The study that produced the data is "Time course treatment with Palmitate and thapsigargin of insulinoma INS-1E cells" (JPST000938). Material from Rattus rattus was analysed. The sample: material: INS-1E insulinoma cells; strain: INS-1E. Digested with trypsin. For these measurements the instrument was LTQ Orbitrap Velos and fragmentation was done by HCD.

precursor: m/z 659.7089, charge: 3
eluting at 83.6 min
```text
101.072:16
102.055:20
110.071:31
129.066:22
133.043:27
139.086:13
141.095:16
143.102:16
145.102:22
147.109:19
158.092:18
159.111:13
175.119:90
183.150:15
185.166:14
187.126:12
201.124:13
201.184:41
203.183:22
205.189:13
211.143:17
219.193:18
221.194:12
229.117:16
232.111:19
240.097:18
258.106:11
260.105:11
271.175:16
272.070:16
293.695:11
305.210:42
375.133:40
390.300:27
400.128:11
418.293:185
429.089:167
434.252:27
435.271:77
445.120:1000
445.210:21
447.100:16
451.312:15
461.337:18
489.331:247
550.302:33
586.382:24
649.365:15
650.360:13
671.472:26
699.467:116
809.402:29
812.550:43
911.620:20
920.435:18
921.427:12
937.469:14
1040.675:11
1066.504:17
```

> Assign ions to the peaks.
y1 +R at 175.119; y3 +FI at 435.271; y4 +D at 550.302; y5 +V at 649.365; y6 +C(+57.02) at 809.402; y7 +Q at 937.469; y8 +E at 1066.504; b1 +(+304.21)-L at 418.293; b2 +A at 489.331; b3 +P at 586.382; b4 +L at 699.467; b5 +L at 812.550; b6 +V at 911.620; b7 +E at 1040.675; y1-NH3 at 158.092; y2-NH3 at 271.175; y7-NH3 at 920.435; a1 at 390.300; a2 at 461.337; a4 at 671.472; int C(+57.02)VD at 375.133; imm. Q at 101.072; imm. E at 102.055; imm. C(cam) at 133.043; intact tag at 305.210; y5 13C at 650.360; y7-NH3 13C at 921.427

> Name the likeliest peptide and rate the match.
#1 (+304.21)-LAPLLVEQC(+57.02)VDFIR 0.99

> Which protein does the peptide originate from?
Rho GTPase activating protein 22 (Arhgap22, A0A0G2JTT7, Rattus norvegicus), residues 187 to 200.

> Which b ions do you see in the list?
b1, b2, b3, b4, b5, b6 and b7.

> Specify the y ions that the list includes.
y1, y3, y4, y5, y6, y7 and y8.

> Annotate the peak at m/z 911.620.
m/z 911.620 is identified as b6, representing the first 6 residues (LAPLLV), charge 1+.